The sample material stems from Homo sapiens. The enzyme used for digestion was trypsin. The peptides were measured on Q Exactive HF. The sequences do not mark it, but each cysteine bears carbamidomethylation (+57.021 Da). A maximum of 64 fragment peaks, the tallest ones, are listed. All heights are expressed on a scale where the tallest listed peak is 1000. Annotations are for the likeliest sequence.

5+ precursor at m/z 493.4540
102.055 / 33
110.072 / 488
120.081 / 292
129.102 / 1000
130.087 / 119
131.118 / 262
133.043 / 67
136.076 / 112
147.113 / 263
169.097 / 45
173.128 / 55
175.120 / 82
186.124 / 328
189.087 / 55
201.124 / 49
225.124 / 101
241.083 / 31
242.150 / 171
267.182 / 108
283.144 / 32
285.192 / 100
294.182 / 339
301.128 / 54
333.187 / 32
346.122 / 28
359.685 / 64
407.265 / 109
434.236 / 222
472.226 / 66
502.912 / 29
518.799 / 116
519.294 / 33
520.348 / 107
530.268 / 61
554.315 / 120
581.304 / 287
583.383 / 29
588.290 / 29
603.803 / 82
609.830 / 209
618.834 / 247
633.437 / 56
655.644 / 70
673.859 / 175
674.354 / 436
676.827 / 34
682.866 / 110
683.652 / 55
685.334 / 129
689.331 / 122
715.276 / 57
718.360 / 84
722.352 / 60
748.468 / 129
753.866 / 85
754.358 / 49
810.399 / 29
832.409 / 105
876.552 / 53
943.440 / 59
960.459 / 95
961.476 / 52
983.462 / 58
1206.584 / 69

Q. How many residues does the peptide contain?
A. It has 21 residues.

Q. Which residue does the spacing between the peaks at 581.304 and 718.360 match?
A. Difference 137.056, in line with histidine (H) (residue mass 137.059).

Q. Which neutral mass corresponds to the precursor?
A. 2462.234 Da. Working: subtract the proton mass 1.00728 from the m/z, then multiply by 5.

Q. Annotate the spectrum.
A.
175.12: y1+
333.19: y3+
434.24: y4+
581.30: y5+
718.36: y6+
359.69: y6++
832.41: y7+
960.46: y8+
530.27: y9++
1206.58: y10+
603.80: y10++
685.33: y11++
753.87: y12++
502.91: y12+++
810.40: y13++
655.64: y16+++
689.33: y17+++
722.35: y18+++
943.44: y8-NH3+
472.23: y8-NH3++
676.83: y11-NH3++
285.19: internal GKV
346.12: internal SEE
102.06: Imm-E
110.07: Imm-H
120.08: Imm-F
136.08: Imm-Y

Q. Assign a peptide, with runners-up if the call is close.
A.
  IGKVTSEELHYFVQNHFTSAR (confidence 99%)

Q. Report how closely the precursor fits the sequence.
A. Calc. m/z 493.4541, error -0.3 ppm.